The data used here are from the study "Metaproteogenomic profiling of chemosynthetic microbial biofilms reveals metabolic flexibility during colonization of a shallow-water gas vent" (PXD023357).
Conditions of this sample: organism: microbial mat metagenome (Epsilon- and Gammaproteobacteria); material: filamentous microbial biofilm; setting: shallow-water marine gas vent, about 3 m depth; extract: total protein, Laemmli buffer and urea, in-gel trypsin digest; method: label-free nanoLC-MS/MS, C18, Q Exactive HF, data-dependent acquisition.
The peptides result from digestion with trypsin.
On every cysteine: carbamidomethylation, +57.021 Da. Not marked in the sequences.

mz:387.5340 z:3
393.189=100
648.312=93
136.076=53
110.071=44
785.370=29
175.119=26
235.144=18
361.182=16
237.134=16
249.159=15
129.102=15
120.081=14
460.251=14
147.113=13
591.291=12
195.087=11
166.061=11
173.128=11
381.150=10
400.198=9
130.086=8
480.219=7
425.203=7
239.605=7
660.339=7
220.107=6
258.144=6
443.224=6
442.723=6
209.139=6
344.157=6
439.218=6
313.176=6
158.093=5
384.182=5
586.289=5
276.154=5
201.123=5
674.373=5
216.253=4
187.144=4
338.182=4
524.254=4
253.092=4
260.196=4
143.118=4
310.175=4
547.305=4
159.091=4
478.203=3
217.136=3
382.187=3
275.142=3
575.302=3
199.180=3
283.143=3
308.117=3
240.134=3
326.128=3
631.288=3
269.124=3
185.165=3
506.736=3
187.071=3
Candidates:
  LYVHGMVGER 99%
Chemical formula: C51H81N15O14S; Calculated mass: 1159.5808 Da; Intensity explained: 67%; Bonds covered: 8 of 9; Measured neutral mass: 1159.580 Da
Matched peaks:
393.189=100 = y7^2
648.312=93 = y6
136.076=53 = immonium Y
110.071=44 = immonium H
785.370=29 = y7
175.119=26 = y1
235.144=18 = ?
361.182=16 = y3
237.134=16 = VH internal
249.159=15 = a2
129.102=15 = ?
120.081=14 = ?
460.251=14 = y4
147.113=13 = ?
591.291=12 = y5
195.087=11 = HG internal
166.061=11 = ?
173.128=11 = ?
381.150=10 = ?
400.198=9 = YVH internal
130.086=8 = ?
480.219=7 = ?
425.203=7 = ?
239.605=7 = ?
660.339=7 = ?
220.107=6 = ?
258.144=6 = ?
443.224=6 = y4-NH3
442.723=6 = y8^2
209.139=6 = VH-CO internal
344.157=6 = y3-NH3
439.218=6 = ?
313.176=6 = ?
158.093=5 = y1-NH3
384.182=5 = y7-H2O^2
586.289=5 = ?
276.154=5 = ?
201.123=5 = ?
674.373=5 = ?
216.253=4 = ?
187.144=4 = ?
338.182=4 = ?
524.254=4 = y9^2
253.092=4 = ?
260.196=4 = ?
143.118=4 = ?
310.175=4 = ?
547.305=4 = ?
159.091=4 = ?
478.203=3 = ?
217.136=3 = ?
382.187=3 = ?
275.142=3 = ?
575.302=3 = ?
199.180=3 = ?
283.143=3 = ?
308.117=3 = ?
240.134=3 = ?
326.128=3 = HGM internal
631.288=3 = y6-NH3
269.124=3 = ?
185.165=3 = ?
506.736=3 = ?
187.071=3 = GE internal
Looks chimeric with: GAHDVPFYEK, charge 3, m/z 388.19; its peaks: y1 147.11, y2 276.15, b4 381.15, y3 439.22, b5 480.22, y4 586.29